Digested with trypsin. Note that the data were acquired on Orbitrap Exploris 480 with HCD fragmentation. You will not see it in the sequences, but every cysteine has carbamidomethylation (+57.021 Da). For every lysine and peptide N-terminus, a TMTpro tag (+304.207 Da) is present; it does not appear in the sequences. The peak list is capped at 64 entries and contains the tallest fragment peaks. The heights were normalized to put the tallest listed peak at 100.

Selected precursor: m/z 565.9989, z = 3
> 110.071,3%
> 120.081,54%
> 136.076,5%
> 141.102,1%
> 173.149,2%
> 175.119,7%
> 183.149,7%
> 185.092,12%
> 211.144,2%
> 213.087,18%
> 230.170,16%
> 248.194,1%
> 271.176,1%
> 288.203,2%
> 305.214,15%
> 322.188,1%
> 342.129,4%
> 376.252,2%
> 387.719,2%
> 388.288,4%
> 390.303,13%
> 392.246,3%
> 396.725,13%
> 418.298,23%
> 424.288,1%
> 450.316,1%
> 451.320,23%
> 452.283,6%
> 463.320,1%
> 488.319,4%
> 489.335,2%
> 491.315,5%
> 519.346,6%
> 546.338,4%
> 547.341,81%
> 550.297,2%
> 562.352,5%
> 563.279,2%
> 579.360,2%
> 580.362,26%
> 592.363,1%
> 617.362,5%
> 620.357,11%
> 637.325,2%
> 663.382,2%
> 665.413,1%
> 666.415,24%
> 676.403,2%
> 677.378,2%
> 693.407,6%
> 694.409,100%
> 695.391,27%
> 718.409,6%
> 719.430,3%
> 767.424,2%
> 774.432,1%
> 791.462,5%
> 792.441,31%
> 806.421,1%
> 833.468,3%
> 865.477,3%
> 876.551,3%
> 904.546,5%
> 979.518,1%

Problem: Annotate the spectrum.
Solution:
451.320 → y1 +K
580.362 → y2 +E
695.391 → y3 +D
792.441 → y4 +P
396.725 → y4(2+)
418.298 → b1 +I
547.341 → b2 +E
694.409 → b3 +F
791.462 → b4 +P
904.546 → b5 +L
562.352 → y2-18
677.378 → y3-18
774.432 → y4-18
387.719 → y4-18(2+)
676.403 → b3-18
390.303 → a1
519.346 → a2
666.415 → a3
876.551 → a5
183.149 → PL-28 internal
185.092 → PD-28 internal
211.144 → PL internal
213.087 → PD internal
342.129 → PDE internal
120.081 → immonium F
305.214 → cleaved tag

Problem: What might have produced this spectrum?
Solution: IEFPLPDEK (99%)
Probably mixed in: SVEVNFTESLLR/3 at m/z 566.65, with y1 175.119, y2 288.203, y4 488.319, b2 491.315, y5 617.362, b3 620.357, y6 718.409, b4 719.430, b5 833.468, y7 865.477, y8 979.518